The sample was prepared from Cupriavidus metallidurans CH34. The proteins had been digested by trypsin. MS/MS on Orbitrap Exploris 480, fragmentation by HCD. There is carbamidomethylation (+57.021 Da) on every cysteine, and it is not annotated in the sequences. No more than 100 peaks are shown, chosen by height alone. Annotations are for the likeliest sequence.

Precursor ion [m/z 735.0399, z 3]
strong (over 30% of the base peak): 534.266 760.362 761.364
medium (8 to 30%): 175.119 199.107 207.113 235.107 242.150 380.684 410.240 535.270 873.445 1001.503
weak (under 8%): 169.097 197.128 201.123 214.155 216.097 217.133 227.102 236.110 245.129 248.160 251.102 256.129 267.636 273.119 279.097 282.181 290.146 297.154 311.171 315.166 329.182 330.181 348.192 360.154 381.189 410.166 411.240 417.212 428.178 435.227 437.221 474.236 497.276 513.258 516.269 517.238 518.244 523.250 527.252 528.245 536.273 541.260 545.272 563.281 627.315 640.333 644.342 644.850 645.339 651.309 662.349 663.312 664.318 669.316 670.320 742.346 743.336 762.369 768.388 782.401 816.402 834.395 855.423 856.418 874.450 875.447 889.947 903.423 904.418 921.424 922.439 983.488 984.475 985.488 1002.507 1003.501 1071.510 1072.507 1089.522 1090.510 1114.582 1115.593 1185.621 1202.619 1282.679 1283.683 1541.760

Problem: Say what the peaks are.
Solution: 175.119 y1 +R, 290.146 y2 +D, 534.266 y4 +PF, 267.636 y4²⁺, 663.312 y5 +E, 760.362 y6 +P, 380.684 y6²⁺, 873.445 y7 +L, 1001.503 y8 +Q, 1114.582 y9 +L, 1185.621 y10 +A, 1282.679 y11 +P, 1541.760 y14 +N(deam)GS, 235.107 b2 +SF, 348.192 b3 +L, 435.227 b4 +S, 563.281 b5 +Q, 662.349 b6 +V, 834.395 b8 +N(deam)G, 921.424 b9 +S, 1089.522 b11 +PA, 273.119 y2-NH3, 517.238 y4-NH3, 742.346 y6-H2O, 743.336 y6-NH3, 983.488 y8-H2O, 984.475 y8-NH3, 330.181 b3-H2O, 417.212 b4-H2O, 545.272 b5-H2O, 644.342 b6-H2O, 903.423 b9-H2O, 1071.510 b11-H2O, 207.113 a2, 169.097 int. PA, 199.107 int. PE-CO, 201.123 int. LS, 214.155 int. LQ-CO, 216.097 int. SQ, 217.133 int. PF-CO, 227.102 int. PE, 242.150 int. LQ, 245.129 int. PF, 256.129 int. SPA, 282.181 int. PAL, 297.154 int. SQV-H2O, 311.171 int. LSQ-H2O, 315.166 int. SQV, 329.182 int. LSQ, 360.154 int. PFD, 410.240 int. PALQ, 236.110 b2 13C, 381.189 y6²⁺ 13C, 411.240 int. PALQ 13C, 518.244 y4-NH3 13C, 535.270 y4 13C, 536.273 y4 13C2, 664.318 y5 13C, 761.364 y6 13C, 762.369 y6 13C2, 874.450 y7 13C, 875.447 y7 13C2, 904.418 b9-H2O 13C, 1002.507 y8 13C, 1072.507 b11-H2O 13C, 1115.593 y9 13C, 1283.683 y11 13C

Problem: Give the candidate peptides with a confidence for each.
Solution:
#1 SFLSQVN(deam)GSPALQLPEPFDR (prob. 0.98)

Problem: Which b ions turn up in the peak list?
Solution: b2, b3, b4, b5, b6, b8, b9 and b11.